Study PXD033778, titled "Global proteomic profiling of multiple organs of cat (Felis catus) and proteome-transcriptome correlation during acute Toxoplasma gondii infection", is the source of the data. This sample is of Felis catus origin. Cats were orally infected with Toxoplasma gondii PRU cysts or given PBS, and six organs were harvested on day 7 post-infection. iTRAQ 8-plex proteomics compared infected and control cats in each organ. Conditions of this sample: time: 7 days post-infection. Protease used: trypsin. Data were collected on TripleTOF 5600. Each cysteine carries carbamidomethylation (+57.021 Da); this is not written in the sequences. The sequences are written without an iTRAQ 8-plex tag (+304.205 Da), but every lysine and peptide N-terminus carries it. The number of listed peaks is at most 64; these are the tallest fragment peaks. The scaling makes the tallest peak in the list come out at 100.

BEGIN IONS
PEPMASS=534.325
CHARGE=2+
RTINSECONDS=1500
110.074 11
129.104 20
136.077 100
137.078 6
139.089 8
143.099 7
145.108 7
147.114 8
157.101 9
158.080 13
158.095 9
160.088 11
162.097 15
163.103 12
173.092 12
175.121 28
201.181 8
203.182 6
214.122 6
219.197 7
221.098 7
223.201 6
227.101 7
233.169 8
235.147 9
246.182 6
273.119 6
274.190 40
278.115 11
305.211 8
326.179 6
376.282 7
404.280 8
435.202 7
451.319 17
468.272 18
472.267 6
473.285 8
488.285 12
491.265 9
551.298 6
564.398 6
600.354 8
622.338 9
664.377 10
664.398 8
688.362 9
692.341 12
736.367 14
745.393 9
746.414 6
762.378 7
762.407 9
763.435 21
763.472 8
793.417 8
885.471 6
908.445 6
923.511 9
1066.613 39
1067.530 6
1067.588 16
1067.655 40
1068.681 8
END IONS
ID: VLVYGGR
Match confidence: 95%
Chemical formula: C42[13C]7H82N13[15N]O12; Calculated mass: 1066.6442 Da; Intensity explained: 30%; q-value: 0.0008; Protein's organism: Felis catus
Marked peaks:
136.08	Y immonium
158.10	y1-NH3
175.12	y1
278.12	int YGG
305.21	intact tag
376.28	a1
404.28	b1
435.20	y4-NH3
551.30	y5
664.38	y6
1067.66	p